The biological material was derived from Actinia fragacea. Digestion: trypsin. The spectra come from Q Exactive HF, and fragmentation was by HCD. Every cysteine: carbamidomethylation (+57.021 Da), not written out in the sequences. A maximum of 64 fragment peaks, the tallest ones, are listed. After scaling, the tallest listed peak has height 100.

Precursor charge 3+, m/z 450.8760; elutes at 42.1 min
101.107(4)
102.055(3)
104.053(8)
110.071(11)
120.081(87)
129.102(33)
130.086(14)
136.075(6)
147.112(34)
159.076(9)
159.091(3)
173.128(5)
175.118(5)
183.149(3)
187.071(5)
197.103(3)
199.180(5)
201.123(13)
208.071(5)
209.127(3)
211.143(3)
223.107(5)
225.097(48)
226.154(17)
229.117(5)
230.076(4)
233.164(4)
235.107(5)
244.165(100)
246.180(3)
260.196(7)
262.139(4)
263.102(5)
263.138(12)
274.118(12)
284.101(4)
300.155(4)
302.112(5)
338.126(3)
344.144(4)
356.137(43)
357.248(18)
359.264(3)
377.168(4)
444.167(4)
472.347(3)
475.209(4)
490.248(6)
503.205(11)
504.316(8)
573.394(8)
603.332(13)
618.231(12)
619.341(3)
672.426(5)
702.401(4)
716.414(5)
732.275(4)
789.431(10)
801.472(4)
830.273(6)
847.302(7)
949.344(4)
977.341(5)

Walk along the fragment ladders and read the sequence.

Charge 3+ and m/z 450.8760 put the neutral mass of the precursor at 1349.606 Da.

y series, read from the C-terminus, starting from water plus a proton (19.018):
y1 147.112: +128.094 = K
y2 244.165: +97.053 = P
y3 357.248: +113.083 = L/I
y4 504.316: +147.068 = F
y5 619.341: +115.025 = D
Step from the final y ion to the whole peptide (MH+): 731.27 = a gap, left open

b-ion ladder, read starting at the N-terminus, from a single proton (1.007):
b2 225.097: +224.090 = possibly H + S
b3 356.137: +131.040 = M
b4 503.205: +147.068 = F
b5 618.231: +115.026 = D
b6 732.275: +114.044 = N
b7 847.302: +115.027 = D

What the steps support is [224.090 Da]MFDNDFLPK; they leave the rest open. L = Leu or Ile.

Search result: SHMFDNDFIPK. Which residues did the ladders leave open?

- SH: calculated 224.091, observed 224.090
The whole peptide comes to 1349.607 Da, against 1349.606 measured.

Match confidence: 99%
Interpreted peaks: 101.107 [imm. K] | 104.053 [imm. M] | 110.071 [imm. H] | 120.081 [imm. F] | 129.102 [y1-H2O+] | 130.086 [y1-NH3+] | 147.112 [y1+] | 183.149 [internal-IP-CO] | 197.103 [a2+] | 211.143 [internal-IP] | 225.097 [b2+] | 226.154 [y2-H2O+] | 230.076 [internal-DN] | 235.107 [internal-FD-CO] | 244.165 [y2+] | 263.102 [internal-FD] | 338.126 [b3-H2O+] | 356.137 [b3+] | 357.248 [y3+] | 475.209 [a4+] | 503.205 [b4+] | 504.316 [y4+] | 618.231 [b5+] | 619.341 [y5+] | 732.275 [b6+] | 830.273 [b7-NH3+] | 847.302 [b7+] | 977.341 [b8-NH3+]